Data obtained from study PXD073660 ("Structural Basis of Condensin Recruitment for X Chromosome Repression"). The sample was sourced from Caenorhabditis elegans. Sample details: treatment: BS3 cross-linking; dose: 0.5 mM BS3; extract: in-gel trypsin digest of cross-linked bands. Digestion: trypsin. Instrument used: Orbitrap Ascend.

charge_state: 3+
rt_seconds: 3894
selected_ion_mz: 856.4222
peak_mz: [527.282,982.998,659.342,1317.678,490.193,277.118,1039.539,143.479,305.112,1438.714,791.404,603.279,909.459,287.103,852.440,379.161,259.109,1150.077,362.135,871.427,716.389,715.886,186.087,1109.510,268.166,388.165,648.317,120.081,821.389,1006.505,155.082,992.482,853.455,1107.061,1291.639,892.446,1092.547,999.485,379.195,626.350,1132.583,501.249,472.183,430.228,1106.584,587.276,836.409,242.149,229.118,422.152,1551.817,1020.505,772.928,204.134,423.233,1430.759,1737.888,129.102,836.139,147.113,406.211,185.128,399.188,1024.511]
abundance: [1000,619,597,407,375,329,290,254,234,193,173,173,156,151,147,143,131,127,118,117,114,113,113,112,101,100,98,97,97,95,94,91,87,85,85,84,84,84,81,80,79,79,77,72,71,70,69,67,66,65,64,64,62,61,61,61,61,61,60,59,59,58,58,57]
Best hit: (+42.01)-DFGQIFNC(+57.02)LLPDAHASLVPPEGK (moderate, 80%)
Identified fragments: 120.081 [imm(F)], 129.102 [y(1)-H2O], 147.113 [y(1)], 186.087 [GQ internal], 204.134 [y(2)], 242.149 [QI internal], 277.118 [a(2)], 287.103 [b(2)-H2O], 305.112 [b(2)], 362.135 [b(3)], 388.165 [NC(+57.02)L internal], 422.152 [FNC(+57.02) internal], 430.228 [y(4)], 472.183 [b(4)-H2O], 490.193 [b(4)], 501.249 [NC(+57.02)LL internal], 527.282 [y(5)], 603.279 [b(5)], 626.350 [y(6)], 659.342 [y(13)²⁺], 715.886 [y(14)²⁺], 716.389 [y(14)²⁺ M+1], 852.440 [y(16)²⁺], 909.459 [y(17)²⁺], 982.998 [y(18)²⁺], 1039.539 [y(19)²⁺], 1317.678 [y(13)], 1430.759 [y(14)]